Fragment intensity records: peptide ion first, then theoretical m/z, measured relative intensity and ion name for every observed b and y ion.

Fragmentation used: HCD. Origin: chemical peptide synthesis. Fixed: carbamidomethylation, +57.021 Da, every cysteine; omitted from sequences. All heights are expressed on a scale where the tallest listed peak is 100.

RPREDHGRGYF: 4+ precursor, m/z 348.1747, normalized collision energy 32
166.086	38	y1
205.635	7	b3 2+
254.161	6	b2
264.468	8	b6 3+
270.156	7	b4 2+
327.670	100	b5 2+
335.509	38	b8 3+
354.516	40	b9 3+
368.680	2	y6 2+
396.199	4	b6 2+
408.871	6	b10 3+
424.710	8	b7 2+
531.271	4	b9 2+
542.272	2	y4
599.294	22	y5
617.292	3	y10 2+
654.332	4	b5
736.353	2	y6

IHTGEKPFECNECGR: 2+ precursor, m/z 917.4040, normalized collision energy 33
251.150	57	b2
352.198	21	b3
538.262	12	b5
666.357	9	b6
792.333	27	y13 2+
860.862	26	y14 2+
1168.451	100	y9
1296.546	13	y10
1482.610	15	y12
1583.658	26	y13

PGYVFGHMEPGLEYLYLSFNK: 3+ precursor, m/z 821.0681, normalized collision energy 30
147.113	27	y1
155.081	43	b2
261.156	31	y2
318.145	39	b3
379.685	34	b7 2+
417.213	19	b4
495.256	54	y4
509.726	49	b9 2+
586.763	37	b11 2+
608.340	33	y5
707.827	83	b13 2+
722.380	24	y12 2+
758.362	27	b7
771.404	100	y6
789.358	29	b14 2+
845.900	23	b15 2+
884.488	61	y7
1018.445	61	b9
1047.551	59	y8
1172.519	33	b11
1176.594	24	y9
1443.752	26	y12

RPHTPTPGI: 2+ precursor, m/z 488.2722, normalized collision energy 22
132.102	2	y1
254.161	32	b2
286.176	100	y3
345.688	5	b6 2+
387.224	2	y4
391.220	5	b3
394.214	2	b7 2+
422.725	20	b8 2+
484.277	9	y5
492.268	14	b4
585.324	6	y6
690.368	93	b6
722.383	19	y7
844.442	5	b8